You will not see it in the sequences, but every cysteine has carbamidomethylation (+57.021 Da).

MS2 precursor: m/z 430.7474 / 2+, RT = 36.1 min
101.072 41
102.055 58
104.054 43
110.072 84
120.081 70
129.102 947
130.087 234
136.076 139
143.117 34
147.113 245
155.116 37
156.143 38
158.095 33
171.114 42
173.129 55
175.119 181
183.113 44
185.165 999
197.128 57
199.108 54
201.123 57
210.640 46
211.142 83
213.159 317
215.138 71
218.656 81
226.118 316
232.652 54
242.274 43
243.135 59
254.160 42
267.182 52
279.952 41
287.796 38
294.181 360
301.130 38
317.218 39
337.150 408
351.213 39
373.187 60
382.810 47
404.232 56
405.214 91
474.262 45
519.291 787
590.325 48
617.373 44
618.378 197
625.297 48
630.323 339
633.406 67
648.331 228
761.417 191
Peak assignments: 147.113 -> y1 | 294.181 -> y2 | 519.291 -> y4 | 648.331 -> y5 | 761.417 -> y6 | 213.159 -> b2 | 129.102 -> y1-H2O | 130.087 -> y1-NH3 | 405.214 -> y3-NH3 | 630.323 -> y5-H2O | 185.165 -> a2 | 215.138 -> int LE-CO | 226.118 -> int PQ | 243.135 -> int LE | 373.187 -> int PQF | 101.072 -> Imm-Q | 102.055 -> Imm-E | 120.081 -> Imm-F
Peptide: VLEPQFK, probability 98%
Monoisotopic mass: 859.4804 Da | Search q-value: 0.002 | Species: Homo sapiens | Order taken from the database: P4-Q5

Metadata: Source species: Homo sapiens. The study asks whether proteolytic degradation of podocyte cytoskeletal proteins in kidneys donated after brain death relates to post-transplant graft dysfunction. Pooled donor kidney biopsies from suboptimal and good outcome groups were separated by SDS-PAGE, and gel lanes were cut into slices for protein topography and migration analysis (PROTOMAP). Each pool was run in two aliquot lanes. Recorded for this sample: run type: fraction series; material: kidney cortex biopsy, pooled; fraction: gel slice 12. Proteins were subjected to digestion with trypsin. For these measurements the instrument was Q Exactive HF.